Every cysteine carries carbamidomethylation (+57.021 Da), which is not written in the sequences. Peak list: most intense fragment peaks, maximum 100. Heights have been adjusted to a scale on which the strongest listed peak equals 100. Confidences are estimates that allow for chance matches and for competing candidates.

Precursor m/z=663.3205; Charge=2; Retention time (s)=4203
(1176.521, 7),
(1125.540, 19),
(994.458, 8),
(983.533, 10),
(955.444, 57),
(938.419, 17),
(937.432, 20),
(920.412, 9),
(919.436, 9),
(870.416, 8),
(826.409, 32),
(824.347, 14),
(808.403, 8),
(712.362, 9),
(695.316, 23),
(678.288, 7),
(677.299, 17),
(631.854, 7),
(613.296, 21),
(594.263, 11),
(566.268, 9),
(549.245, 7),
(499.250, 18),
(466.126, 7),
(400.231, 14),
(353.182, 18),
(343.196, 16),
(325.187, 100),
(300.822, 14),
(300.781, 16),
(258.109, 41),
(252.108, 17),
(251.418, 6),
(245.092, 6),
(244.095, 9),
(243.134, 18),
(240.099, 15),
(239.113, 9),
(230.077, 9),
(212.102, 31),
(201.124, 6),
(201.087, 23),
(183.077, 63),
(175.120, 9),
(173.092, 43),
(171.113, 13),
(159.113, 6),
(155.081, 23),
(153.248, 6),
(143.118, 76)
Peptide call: EAGIENVNHTEL
Reliability: 99%
Formula: C55H88N16O22 | Theoretical neutral mass: 1324.6259 Da | Precursor error: +0.4 ppm | Matched intensity: 57% | Bonds covered: 7 of 11 | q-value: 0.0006 | Observed mass: 1324.626 Da
Peak assignments: 143.118 [int GI-28], 171.113 [int GI], 173.092 [a2], 183.077 [b2-18], 201.087 [b2], 239.113 [int HT], 240.099 [b3-18], 243.134 [y2-18], 244.095 [int EN], 252.108 [int NH], 258.109 [b3], 353.182 [b4-18], 499.250 [y4], 613.296 [y5], 712.362 [y6], 808.403 [y7-18], 826.409 [y7], 937.432 [y8-18], 938.419 [y8-17], 955.444 [y8], 1125.540 [y10], 1176.521 [b11-18]

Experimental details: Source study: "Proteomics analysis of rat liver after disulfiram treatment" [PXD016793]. The sample derives from Rattus norvegicus. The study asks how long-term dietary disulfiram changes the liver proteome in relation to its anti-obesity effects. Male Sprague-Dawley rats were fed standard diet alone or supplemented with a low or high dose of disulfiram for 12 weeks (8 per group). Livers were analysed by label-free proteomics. The sample: strain: Sprague-Dawley; material: liver; treatment: none (standard diet alone); dose: 0 mg/kg body weight; medium: standard diet; time: 12 weeks. enzyme=trypsin. Spectra from Q Exactive, fragmentation method HCD.